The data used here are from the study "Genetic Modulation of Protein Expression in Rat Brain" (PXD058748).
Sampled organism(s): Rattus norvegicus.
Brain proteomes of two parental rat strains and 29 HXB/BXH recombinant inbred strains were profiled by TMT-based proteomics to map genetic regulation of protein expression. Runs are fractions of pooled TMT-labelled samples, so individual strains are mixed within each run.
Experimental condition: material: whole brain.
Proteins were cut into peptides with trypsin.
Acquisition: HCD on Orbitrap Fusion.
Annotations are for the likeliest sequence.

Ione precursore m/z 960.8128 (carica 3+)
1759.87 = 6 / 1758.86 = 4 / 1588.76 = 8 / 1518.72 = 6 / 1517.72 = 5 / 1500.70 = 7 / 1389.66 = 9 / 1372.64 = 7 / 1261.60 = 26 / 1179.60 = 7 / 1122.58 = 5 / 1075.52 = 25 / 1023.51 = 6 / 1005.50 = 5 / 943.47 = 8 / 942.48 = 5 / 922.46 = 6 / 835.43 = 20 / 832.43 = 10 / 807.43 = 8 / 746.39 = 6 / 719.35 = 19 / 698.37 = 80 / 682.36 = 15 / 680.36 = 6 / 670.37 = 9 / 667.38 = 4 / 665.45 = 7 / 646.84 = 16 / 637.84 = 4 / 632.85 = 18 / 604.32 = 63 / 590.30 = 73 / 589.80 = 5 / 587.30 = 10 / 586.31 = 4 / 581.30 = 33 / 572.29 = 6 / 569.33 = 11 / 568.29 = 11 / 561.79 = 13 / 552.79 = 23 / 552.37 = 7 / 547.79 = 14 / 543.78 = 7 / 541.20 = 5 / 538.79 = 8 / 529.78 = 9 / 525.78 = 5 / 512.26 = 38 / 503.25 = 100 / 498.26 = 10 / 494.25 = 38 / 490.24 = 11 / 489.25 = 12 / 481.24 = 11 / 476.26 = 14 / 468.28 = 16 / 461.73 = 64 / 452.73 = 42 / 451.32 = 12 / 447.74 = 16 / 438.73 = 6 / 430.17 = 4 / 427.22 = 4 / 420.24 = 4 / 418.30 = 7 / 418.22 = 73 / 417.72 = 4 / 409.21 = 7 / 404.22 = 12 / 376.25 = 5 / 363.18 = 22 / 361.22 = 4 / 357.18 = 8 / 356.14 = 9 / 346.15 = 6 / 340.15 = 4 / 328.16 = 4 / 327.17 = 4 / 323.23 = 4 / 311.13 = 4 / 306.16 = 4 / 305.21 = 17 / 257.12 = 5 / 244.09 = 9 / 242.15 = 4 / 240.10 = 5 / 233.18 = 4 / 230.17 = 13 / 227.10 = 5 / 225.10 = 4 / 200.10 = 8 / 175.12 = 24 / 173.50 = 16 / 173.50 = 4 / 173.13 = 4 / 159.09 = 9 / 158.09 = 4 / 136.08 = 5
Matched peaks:
y1 +R 175.12
y2 +M 306.16
y3 +G 363.18
y4 +L 476.26
y5 +Q 604.32
y6 +D 719.35
y7 +L 832.43
y9 +DQ 1075.52
y10 +W 1261.60
y11 +Q 1389.66
y12 +Q 1517.72
y13 +A 1588.76
y15 +GL 1758.86
b1 +(+304.21)-Y 468.28
b2 +T 569.33
b3 +E 698.37
b4 +H 835.43
b4++ 418.22
b5 +S 922.46
b5++ 461.73
b6 +T 1023.51
b6++ 512.26
b7 +V 1122.58
b7++ 561.79
b8 +G 1179.60
b8++ 590.30
b9++ +L 646.84
b10++ +A 682.36
b11++ +Q 746.39
y1-NH3 158.09
y3-NH3 346.15
y5-NH3 587.30
y8-H2O 942.48
y8-NH3 943.47
y11-NH3 1372.64
y12-NH3 1500.70
b3-H2O 680.36
b4-H2O++ 409.21
b5-H2O++ 452.73
b6-H2O 1005.50
b6-H2O++ 503.25
b7-H2O++ 552.79
b8-H2O++ 581.30
b9-H2O++ 637.84
a3 670.37
a4 807.43
int. AQ 200.10
int. HS 225.10
int. QL 242.15
int. DQ 244.09
int. QQ 257.12
int. AQQ 328.16
int. DQL 357.18
int. QWD 430.17
imm(Y) 136.08
imm(W) 159.09
cleaved tag 305.21
y12 iso1 1518.72
y15 iso1 1759.87
Possible peptides:
1) (+304.21)-YTEHSTVGLAQQWDQLDQLGMR [0.99]
Modified residues: a TMTpro tag on the N-terminus
Chemical formula: C119[13C]7H195N33[15N]2O40S
Bonds covered: 20 of 21
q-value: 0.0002
Measured neutral mass: 2879.417 Da
Stretches of unproven order: D14-Q15